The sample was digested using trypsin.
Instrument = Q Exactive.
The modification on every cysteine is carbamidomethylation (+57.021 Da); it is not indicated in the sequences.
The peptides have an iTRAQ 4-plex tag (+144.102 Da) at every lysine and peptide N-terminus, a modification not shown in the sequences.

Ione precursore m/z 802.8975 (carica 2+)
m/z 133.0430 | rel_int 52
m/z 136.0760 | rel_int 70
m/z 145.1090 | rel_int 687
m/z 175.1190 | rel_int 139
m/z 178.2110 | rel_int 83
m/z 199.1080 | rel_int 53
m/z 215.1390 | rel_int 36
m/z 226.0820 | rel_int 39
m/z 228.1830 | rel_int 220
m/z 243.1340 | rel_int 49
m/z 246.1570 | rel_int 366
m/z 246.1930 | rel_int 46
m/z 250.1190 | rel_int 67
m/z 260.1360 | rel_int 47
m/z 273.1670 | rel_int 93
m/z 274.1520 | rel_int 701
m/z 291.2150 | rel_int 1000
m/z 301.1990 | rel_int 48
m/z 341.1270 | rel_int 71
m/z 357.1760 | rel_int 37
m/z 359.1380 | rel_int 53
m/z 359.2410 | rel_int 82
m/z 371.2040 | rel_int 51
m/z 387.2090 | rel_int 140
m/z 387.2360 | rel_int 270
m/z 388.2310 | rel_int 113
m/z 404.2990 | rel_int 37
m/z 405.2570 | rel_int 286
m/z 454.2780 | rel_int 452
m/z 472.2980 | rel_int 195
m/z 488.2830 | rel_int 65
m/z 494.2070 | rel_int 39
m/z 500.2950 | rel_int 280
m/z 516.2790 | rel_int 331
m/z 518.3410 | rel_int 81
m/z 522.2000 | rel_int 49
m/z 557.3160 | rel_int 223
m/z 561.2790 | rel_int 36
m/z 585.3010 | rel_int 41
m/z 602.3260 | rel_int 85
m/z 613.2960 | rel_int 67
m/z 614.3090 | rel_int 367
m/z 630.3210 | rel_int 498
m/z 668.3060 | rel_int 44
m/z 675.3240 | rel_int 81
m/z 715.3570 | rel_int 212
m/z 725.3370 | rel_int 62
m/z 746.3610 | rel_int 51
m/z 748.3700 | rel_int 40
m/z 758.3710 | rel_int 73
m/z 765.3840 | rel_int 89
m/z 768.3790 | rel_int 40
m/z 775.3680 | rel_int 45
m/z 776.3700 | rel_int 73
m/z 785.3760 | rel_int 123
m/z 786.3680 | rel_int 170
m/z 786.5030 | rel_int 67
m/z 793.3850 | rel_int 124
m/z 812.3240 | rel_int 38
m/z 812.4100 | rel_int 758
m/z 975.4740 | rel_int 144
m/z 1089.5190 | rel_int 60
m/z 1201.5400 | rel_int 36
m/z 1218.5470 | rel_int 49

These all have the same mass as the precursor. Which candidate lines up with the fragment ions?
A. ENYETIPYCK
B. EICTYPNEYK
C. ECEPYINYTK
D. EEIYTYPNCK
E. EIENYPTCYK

E, which is EIENYPTCYK. b and y ions matched to peaks: 3 for A, 5 for B, 2 for C, 4 for D and 12 for E.

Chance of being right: 0.99
Labelled peaks: {"291.2150": "y1", "454.2780": "y2", "614.3090": "y3", "715.3570": "y4", "812.4100": "y5", "975.4740": "y6", "1089.5190": "y7", "274.1520": "b1", "387.2360": "b2", "516.2790": "b3", "630.3210": "b4", "793.3850": "b5", "1201.5400": "y8-NH3", "613.2960": "b4-NH3", "775.3680": "b5-H2O", "246.1570": "a1", "359.2410": "a2", "488.2830": "a3", "602.3260": "a4", "199.1080": "int PT", "215.1390": "int IE-CO", "243.1340": "int IE", "341.1270": "int PTC-H2O", "357.1760": "int IEN", "359.1380": "int PTC", "522.2000": "int YPTC", "133.0430": "imm. C(cam)", "136.0760": "imm. Y", "145.1090": "intact tag"}